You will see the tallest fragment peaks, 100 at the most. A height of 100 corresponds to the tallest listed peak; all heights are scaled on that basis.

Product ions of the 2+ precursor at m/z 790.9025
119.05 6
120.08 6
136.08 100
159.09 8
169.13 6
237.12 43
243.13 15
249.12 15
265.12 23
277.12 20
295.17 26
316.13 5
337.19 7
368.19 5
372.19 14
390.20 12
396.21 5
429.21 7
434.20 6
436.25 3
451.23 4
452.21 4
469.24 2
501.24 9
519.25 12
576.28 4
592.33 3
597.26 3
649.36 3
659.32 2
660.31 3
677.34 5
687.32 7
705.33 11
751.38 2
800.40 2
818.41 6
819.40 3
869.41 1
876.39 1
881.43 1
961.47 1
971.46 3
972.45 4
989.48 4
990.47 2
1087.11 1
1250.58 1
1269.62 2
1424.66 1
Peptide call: EFLEWINGPVTYL
Assignment confidence: 0.99
Explained intensity: 86%
Backbone bonds with an ion: 9 of 12
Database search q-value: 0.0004
Protein: COPI associated protein (PF3D7_1409400, Q8IM01)
Measured neutral mass: 1579.790 Da
Fragment annotation:
295.17	y2
396.21	y3
592.33	y5
649.36	y6
277.12	b2
390.20	b3
519.25	b4
705.33	b5
818.41	b6
989.48	b8
372.19	b3-H2O
501.24	b4-H2O
687.32	b5-H2O
800.40	b6-H2O
971.46	b8-H2O
972.45	b8-NH3
1269.62	b11-NH3
249.12	a2
677.34	a5
237.12	internal TY-CO
243.13	internal LE
265.12	internal TY
316.13	internal EW
368.19	internal NGPV
429.21	internal LEW
576.28	internal FLEW
120.08	imm(F)
136.08	imm(Y)
159.09	imm(W)

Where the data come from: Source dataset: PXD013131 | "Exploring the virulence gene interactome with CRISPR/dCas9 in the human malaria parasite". Species: Plasmodium falciparum 3D7. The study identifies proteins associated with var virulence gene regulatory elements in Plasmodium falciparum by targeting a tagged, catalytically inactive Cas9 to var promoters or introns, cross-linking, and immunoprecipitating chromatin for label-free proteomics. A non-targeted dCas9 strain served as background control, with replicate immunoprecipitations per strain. Sample conditions: strain: 3D7. Digestion of the proteins employed trypsin. Mass spectrometer Q Exactive HF-X, fragmentation HCD.